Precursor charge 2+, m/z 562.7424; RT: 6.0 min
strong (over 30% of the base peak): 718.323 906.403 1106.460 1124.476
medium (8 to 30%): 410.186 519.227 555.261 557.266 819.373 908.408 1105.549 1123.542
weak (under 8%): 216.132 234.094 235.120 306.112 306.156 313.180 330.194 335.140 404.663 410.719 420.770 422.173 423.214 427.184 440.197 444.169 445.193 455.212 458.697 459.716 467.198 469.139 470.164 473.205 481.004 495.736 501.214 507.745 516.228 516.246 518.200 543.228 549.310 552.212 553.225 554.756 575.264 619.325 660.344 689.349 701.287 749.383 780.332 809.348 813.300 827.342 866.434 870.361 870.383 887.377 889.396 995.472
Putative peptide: SMSTYNEHR (secure, 99%)
PTMs: none
Formula: C45H69N15O17S
Intensity explained: 53%
Backbone bonds with an ion: 6 of 8
Order not fixed by the main ion series: N6-E7, H8-R9
Peak annotations: 306.11 b3; 410.19 y6 2+; 423.21 y3-H2O; 445.19 y7-NH3 2+; 519.23 y8 2+; 552.21 b5-H2O; 555.26 y4; 701.29 y5-NH3; 718.32 y5; 813.30 b7; 819.37 y6; 906.40 y7; 1124.48 parent

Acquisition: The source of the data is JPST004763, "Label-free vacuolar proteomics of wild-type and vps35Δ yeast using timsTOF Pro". This one is from Saccharomyces cerevisiae. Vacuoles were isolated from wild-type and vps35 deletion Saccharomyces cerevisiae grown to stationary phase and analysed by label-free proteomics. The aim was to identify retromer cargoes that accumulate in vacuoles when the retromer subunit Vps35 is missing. Experimental condition: strain: BY4741; material: isolated vacuoles; genotype: vps35 deletion; time: stationary phase. Enzymatic digestion was performed using trypsin. These spectra were measured on timsTOF Pro.